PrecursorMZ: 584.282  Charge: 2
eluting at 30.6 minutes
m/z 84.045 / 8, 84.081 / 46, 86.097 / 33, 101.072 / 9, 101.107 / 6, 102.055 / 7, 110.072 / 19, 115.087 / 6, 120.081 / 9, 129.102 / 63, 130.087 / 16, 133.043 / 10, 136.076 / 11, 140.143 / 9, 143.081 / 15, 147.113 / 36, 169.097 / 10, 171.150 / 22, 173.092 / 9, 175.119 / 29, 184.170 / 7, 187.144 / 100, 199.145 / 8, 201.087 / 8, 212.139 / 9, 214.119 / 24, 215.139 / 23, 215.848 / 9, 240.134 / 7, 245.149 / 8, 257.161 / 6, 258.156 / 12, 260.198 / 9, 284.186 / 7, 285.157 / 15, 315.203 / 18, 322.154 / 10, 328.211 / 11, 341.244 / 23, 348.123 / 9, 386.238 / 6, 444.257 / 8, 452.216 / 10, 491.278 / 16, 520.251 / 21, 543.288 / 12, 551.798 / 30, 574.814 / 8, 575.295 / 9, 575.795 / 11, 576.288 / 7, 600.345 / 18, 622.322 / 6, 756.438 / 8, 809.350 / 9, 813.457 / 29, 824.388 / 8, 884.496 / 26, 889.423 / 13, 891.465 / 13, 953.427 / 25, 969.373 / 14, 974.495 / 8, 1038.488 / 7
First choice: TIEDSGIGM(+15.99)TK, 99%
Modified residues: oxidation on M9
Theoretical neutral mass: 1166.5489 Da
Intensity explained: 39%
Assignments: 147.113 is y1 | 452.216 is y4 | 622.322 is y6 | 824.388 is y8 | 953.427 is y9 | 215.139 is b2 | 129.102 is y1-H2O | 130.087 is y1-NH3 | 889.423 is y9-CH4SO | 187.144 is a2 | 84.045 is E-H2O immonium | 84.081 is K-NH3 immonium | 86.097 is L/I immonium | 101.107 is K immonium | 102.055 is E immonium

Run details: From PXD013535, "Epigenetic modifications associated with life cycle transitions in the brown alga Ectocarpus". The biological material was derived from Ectocarpus siliculosus. Experimental condition: strain: Ec32; material: histones from isolated nuclei; extract: acid-extracted histones, SDS-PAGE gel band, protease digest. The protease used was trypsin. Tandem mass spectra were obtained on Q Exactive HF-X by means of HCD fragmentation.